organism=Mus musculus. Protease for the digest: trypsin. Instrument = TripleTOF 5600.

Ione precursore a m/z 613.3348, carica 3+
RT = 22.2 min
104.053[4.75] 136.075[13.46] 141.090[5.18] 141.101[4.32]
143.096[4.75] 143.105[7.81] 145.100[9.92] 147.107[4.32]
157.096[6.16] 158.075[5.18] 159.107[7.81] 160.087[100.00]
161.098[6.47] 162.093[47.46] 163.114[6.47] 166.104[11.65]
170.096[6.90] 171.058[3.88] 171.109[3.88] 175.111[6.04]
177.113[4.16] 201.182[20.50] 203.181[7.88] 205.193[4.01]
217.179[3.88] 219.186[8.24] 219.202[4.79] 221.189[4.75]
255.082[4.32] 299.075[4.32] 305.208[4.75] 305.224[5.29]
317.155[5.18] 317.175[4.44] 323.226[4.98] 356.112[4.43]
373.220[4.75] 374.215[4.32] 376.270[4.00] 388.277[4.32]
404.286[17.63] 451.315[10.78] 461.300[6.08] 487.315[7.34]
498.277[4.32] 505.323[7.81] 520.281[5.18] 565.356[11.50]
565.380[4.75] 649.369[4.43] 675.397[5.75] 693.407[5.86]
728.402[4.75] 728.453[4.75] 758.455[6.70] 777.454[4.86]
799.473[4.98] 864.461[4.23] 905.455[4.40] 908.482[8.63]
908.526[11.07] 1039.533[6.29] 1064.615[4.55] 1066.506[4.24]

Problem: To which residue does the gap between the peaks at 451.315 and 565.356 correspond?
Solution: Spacing 114.041 -> asparagine (N), residue mass 114.043.

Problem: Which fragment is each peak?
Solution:
m/z 404.286: b1
m/z 136.075: immonium Y
m/z 565.356: y2
m/z 451.315: y1
m/z 908.482: b6
m/z 505.323: b2
m/z 487.315: b2-H2O
m/z 1039.533: b7
m/z 693.407: b4
m/z 675.397: b4-H2O
m/z 799.473: y4
m/z 104.053: immonium M
m/z 305.208: intact tag

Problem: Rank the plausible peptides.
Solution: [+304.2054]-VTSTTNMAYNK[+304.2054]
Estimated confidence: very high, 99%

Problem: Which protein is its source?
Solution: PDZ and LIM domain protein 5 (Pdlim5, Q8CI51), residues 117 to 127.